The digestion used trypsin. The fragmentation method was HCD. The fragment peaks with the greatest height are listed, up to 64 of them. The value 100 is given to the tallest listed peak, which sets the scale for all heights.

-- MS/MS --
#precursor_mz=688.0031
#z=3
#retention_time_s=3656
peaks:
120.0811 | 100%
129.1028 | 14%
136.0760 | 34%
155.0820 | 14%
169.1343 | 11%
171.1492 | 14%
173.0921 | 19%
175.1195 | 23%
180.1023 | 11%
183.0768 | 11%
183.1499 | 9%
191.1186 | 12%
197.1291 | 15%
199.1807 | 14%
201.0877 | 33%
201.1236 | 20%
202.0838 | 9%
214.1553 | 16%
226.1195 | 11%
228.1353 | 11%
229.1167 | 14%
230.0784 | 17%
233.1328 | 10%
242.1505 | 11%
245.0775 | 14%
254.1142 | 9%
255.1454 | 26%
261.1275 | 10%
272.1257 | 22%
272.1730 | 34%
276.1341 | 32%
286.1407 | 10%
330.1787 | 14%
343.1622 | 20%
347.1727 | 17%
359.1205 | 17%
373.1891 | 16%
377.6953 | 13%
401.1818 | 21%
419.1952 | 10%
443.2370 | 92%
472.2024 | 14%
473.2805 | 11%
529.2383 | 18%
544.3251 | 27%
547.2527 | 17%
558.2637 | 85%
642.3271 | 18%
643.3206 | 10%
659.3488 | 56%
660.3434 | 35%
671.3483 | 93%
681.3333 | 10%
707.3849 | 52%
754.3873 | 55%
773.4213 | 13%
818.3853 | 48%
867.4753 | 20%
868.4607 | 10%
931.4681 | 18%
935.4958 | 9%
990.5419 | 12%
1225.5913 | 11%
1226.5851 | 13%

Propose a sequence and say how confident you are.
EAAFQIINDELM[Oxidation]LDGNPR [99%]

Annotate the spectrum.
120.0811 (imm. F); 671.3483 (y6); 443.2370 (y4); 558.2637 (y5); 754.3873 (y7-CH4SO); 818.3853 (y7); 660.3434 (b6); 272.1730 (y2); 201.0877 (b2); 276.1341 (int. FQ); 255.1454 (y2-NH3); 175.1195 (y1); 272.1257 (b3); 401.1818 (b4-H2O); 867.4753 (y8-CH4SO); 343.1622 (int. IND); 201.1236 (int. LD-CO); 173.0921 (a2); 642.3271 (b6-H2O); 931.4681 (y8); 529.2383 (b5-H2O); 359.1205 (int. NDE); 347.1727 (int. AFQ); 547.2527 (b5); 230.0784 (int. ND); 214.1553 (int. QI-CO); 229.1167 (int. LD); 472.2024 (int. INDE); 245.0775 (int. DE); 773.4213 (b7); 1226.5851 (y11-CH4SO isotope); 228.1353 (int. IN); 242.1505 (int. QI); 183.0768 (b2-H2O); 1225.5913 (y11-CH4SO); 286.1407 (int. LDG); 261.1275 (int. LM[Oxidation]); 233.1328 (int. LM[Oxidation]-CO); 419.1952 (b4); 202.0838 (int. ND-CO); 254.1142 (b3-H2O)

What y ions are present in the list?
y1, y2, y4, y5, y6, y7 and y8.

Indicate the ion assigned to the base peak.
That peak, m/z 120.0811, is imm. F: the immonium ion of phenylalanine.

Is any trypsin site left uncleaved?
No.